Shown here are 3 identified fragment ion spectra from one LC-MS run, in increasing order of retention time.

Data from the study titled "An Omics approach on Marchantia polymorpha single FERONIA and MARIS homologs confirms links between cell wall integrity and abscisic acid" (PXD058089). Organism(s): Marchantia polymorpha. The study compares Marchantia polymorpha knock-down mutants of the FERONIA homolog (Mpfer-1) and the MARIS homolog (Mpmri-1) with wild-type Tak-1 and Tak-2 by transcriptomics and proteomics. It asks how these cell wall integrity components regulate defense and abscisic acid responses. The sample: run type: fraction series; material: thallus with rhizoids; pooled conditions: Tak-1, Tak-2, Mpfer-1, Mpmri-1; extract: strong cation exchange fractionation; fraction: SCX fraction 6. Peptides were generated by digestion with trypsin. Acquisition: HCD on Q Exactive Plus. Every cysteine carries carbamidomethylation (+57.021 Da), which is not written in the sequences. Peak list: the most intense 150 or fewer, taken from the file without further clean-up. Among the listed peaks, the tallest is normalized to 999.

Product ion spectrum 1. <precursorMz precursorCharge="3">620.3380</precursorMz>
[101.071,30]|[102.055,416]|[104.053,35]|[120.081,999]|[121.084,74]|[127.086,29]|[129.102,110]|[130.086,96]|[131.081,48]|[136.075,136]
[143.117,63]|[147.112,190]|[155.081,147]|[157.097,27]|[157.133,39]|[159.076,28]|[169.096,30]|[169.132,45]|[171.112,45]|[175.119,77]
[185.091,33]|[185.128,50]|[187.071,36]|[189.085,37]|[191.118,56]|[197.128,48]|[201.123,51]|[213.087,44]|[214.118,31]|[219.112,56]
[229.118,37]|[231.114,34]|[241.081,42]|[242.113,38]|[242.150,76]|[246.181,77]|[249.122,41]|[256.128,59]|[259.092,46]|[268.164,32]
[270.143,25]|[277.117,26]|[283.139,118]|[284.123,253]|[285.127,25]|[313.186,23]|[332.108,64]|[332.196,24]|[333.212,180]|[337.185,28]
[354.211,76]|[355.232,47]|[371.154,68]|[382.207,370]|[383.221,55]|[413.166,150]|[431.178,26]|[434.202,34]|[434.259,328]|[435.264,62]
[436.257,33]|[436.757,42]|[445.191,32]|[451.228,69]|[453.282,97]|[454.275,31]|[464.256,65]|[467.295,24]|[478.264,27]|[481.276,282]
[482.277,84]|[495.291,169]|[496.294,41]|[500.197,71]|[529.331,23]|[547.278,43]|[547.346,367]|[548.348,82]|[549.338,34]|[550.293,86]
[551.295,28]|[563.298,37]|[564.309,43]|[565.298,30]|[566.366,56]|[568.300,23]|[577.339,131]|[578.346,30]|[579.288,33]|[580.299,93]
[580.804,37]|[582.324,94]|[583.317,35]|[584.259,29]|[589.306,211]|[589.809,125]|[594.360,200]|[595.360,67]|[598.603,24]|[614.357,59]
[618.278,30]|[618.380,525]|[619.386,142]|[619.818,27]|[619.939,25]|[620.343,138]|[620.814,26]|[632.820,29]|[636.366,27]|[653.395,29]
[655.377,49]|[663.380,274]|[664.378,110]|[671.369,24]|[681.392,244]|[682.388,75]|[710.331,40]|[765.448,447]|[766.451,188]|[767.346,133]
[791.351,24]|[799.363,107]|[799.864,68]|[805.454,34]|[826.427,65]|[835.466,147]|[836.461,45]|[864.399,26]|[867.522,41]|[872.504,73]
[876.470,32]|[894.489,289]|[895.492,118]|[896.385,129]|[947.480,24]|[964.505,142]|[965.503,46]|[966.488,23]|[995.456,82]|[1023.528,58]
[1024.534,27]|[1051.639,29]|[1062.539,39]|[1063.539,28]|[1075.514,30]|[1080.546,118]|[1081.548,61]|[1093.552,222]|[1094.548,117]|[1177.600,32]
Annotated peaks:
147.112,y1 +K
246.181,y2 +V
333.212,y3 +S
434.259,y4 +T
547.346,y5 +L
618.380,y6 +A
765.448,y7 +F
894.489,y8 +E
1023.528,y9 +E
1080.546,y10 +G
1177.600,y11 +P
589.306,y11^2
632.820,y12^2 +S
197.128,b2 +VP
268.164,b3 +A
382.207,b4 +N
481.276,b5 +V
594.360,b6 +I
681.392,b7 +S
835.466,b9 +PG
964.505,b10 +E
1093.552,b11 +E
129.102,y1-H2O
130.086,y1-NH3
529.331,y5-H2O
876.470,y8-H2O
1062.539,y10-H2O
580.299,y11-H2O^2
577.339,b6-NH3
663.380,b7-H2O
947.480,b10-NH3
169.132,a2
354.211,a4
453.282,a5
566.366,a6
653.395,a7
127.086,int. PG-CO
155.081,int. PG
157.097,int. SP-CO
157.133,int. AL-CO
159.076,int. GE-CO
169.096,int. PA
185.091,int. SP
185.128,int. AL
187.071,int. GE
189.085,int. TS
191.118,int. FA-CO
201.123,int. IS
214.118,int. NV
219.112,int. FA
241.081,int. EE-H2O
242.113,int. SPG
249.122,int. EF-CO
259.092,int. EE
277.117,int. EF
283.139,int. PAN
284.123,int. PGE
332.196,int. FAL
371.154,int. SPGE
413.166,int. PGEE
495.291,int. PANVI
582.324,int. PANVIS
102.055,Imm-E
120.081,Imm-F
121.084,Imm-F iso1
285.127,int. PGE iso1
435.264,y4 iso1
482.277,b5 iso1
496.294,int. PANVI iso1
548.348,y5 iso1
578.346,b6-NH3 iso1
580.804,y11-H2O^2 iso1
589.809,y11^2 iso1
595.360,b6 iso1
619.386,y6 iso1
664.378,b7-H2O iso1
766.451,y7 iso1
895.492,y8 iso1
965.503,b10 iso1
1024.534,y9 iso1
1063.539,y10-H2O iso1
1081.548,y10 iso1
1094.548,b11 iso1
Proposed peptides:
1. VPANVISPGEEFALTSVK via the M+1 peak (98%)

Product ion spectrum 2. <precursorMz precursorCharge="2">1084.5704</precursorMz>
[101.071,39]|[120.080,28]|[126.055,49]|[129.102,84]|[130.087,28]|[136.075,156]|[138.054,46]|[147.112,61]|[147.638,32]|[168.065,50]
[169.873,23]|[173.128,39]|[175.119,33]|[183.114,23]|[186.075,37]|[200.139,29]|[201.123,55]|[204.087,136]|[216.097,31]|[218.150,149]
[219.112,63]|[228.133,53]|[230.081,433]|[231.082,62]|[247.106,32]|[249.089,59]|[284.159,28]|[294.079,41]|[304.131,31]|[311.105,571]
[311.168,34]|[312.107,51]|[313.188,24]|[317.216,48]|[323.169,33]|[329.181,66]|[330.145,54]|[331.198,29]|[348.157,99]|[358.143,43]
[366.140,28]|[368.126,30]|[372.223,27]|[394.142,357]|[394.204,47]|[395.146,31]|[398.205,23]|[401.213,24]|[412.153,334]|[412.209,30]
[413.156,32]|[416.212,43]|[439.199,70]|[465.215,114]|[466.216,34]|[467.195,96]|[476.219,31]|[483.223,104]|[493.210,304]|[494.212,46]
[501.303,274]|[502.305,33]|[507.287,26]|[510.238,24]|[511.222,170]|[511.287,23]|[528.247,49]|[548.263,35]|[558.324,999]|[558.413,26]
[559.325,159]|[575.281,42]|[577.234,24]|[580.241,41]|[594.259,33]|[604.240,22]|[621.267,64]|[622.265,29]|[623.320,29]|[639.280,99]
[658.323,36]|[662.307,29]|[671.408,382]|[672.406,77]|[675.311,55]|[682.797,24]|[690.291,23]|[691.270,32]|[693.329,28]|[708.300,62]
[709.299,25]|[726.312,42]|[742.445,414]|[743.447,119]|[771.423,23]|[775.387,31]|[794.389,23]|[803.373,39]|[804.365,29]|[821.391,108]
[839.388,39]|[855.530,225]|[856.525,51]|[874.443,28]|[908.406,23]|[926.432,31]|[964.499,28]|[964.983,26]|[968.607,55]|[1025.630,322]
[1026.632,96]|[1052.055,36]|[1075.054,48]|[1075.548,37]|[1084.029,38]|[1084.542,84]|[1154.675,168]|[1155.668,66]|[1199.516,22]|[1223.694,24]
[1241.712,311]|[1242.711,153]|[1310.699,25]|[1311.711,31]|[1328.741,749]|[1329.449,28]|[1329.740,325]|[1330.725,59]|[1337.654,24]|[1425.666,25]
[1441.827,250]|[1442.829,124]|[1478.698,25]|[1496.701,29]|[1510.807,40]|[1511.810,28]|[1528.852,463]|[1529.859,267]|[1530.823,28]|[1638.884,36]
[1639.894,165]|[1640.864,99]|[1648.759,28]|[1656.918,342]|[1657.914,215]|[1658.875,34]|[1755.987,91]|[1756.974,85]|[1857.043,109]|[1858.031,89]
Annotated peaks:
147.112,y1 +K
218.150,y2 +A
317.216,y3 +V
501.303,y5 +PS
558.324,y6 +G
671.408,y7 +L
742.445,y8 +A
855.530,y9 +L
968.607,y10 +L
1025.630,y11 +G
1154.675,y12 +E
1241.712,y13 +S
1328.741,y14 +S
1441.827,y15 +L
1528.852,y16 +S
1656.918,y17 +Q
1755.987,y18 +V
1857.043,y19 +T
311.105,b2 +YM[Oxidation]
412.153,b3 +T
511.222,b4 +V
639.280,b5 +Q
726.312,b6 +S
839.388,b7 +L
926.432,b8 +S
1199.516,b11 +SEG
129.102,y1-H2O
130.087,y1-NH3
200.139,y2-H2O
201.123,y2-NH3
1223.694,y13-H2O
1311.711,y14-NH3
1639.894,y17-NH3
247.106,b2-CH4SO
348.157,b3-CH4SO
394.142,b3-H2O
493.210,b4-H2O
575.281,b5-CH4SO
621.267,b5-H2O
708.300,b6-H2O
821.391,b7-H2O
483.223,a4
1075.054,parent-H2O^2
216.097,int. QS
228.133,int. VQ
231.082,int. M[Oxidation]T-H2O
249.089,int. M[Oxidation]T
284.159,int. PSV
329.181,int. TVQ
416.212,int. TVQS
476.219,int. M[Oxidation]TVQ
101.071,Imm-Q
136.075,Imm-Y
312.107,b2 iso1
395.146,b3-H2O iso1
413.156,b3 iso1
494.212,b4-H2O iso1
502.305,y5 iso1
559.325,y6 iso1
622.265,b5-H2O iso1
672.406,y7 iso1
709.299,b6-H2O iso1
743.447,y8 iso1
1026.632,y11 iso1
1075.548,parent-H2O^2 iso1
1155.668,y12 iso1
1242.711,y13 iso1
1329.740,y14 iso1
1442.829,y15 iso1
1529.859,y16 iso1
1657.914,y17 iso1
Proposed peptides:
1. YM[Oxidation]TVQSLSSEGLLALGPSVAK via the M+1 peak (99%)

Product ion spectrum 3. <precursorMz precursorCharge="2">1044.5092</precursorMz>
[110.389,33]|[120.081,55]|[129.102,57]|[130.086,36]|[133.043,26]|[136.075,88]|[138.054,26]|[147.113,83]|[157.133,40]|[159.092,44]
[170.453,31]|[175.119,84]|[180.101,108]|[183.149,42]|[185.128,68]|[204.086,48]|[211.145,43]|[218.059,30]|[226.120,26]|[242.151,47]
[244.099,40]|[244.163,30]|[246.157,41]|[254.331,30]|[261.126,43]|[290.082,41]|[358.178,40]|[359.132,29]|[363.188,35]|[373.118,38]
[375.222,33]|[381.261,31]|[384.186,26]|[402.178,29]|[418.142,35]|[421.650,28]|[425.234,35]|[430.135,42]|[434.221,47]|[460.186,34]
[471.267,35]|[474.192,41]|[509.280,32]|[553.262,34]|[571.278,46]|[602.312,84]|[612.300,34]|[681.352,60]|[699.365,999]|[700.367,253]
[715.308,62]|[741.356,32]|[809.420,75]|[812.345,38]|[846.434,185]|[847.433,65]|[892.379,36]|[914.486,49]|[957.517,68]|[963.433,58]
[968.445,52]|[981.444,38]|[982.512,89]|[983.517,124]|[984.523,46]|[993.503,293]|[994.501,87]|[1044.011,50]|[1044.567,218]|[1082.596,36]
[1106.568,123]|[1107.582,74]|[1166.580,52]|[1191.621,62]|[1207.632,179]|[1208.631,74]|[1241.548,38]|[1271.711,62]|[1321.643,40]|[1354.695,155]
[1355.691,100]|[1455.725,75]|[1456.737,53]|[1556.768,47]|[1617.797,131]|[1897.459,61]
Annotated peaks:
147.113,y1 +K
363.188,y3 +SE
434.221,y4 +A
602.312,y6 +PA
699.365,y7 +P
846.434,y8 +F
993.503,y9 +F
1106.568,y10 +I
1207.632,y11 +T
1354.695,y12 +F
1455.725,y13 +T
1556.768,y14 +T
185.128,b2 +AL
242.151,b3 +G
402.178,b4 +C
981.444,b9
129.102,y1-H2O
130.086,y1-NH3
681.352,y7-H2O
715.308,b7-H2O
963.433,b9-H2O
157.133,a2
1044.011,parent^2
218.059,int. GC
290.082,int. CE
460.186,int. LGCE
553.262,int. PPAASE
120.081,Imm-F
133.043,Imm-C(cam)
700.367,y7 iso1
847.433,y8 iso1
994.501,y9 iso1
1208.631,y11 iso1
1355.691,y12 iso1
1456.737,y13 iso1
Proposed peptides:
1. ALGCETTFTIFFPPAASEK via the M+1 peak (99%)